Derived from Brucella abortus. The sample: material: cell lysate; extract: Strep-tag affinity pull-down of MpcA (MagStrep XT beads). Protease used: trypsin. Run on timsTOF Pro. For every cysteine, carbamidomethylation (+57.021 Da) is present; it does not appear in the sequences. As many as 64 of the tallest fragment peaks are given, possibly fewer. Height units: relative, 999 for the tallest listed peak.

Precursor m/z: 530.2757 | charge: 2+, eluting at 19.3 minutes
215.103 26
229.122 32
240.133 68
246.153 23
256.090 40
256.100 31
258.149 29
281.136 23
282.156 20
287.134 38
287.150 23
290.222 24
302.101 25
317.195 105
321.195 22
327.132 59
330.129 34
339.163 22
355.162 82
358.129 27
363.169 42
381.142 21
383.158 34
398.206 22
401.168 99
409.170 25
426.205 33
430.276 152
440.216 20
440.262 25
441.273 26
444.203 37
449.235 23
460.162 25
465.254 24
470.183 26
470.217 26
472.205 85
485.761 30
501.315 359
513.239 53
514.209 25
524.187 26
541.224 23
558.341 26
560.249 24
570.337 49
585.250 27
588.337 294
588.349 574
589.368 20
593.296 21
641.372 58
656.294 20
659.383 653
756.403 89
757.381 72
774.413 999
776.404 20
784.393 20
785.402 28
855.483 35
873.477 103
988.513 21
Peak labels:
246.153 y2
317.195 y3
430.276 y4
501.315 y5
588.349 y6
659.383 y7
774.413 y8
873.477 y9
988.513 y10
401.168 b4
472.205 b5
570.337 y6-H2O
641.372 y7-H2O
321.195 y7-H2O++
756.403 y8-H2O
757.381 y8-NH3
855.483 y9-H2O
383.158 b4-H2O
541.224 b6-H2O
258.149 a3
215.103 internal DV
330.129 internal DVD
Proposed peptide: ADVDASAIAAR (firm, 99%)
Modified residues: none | Error: +1.1 ppm | Bond coverage: 9 of 10 | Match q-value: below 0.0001 | From protein: Cysteine--tRNA ligase (cysS, Q57E65) | Position in protein: 447-457 | Neutral mass: 1058.537 Da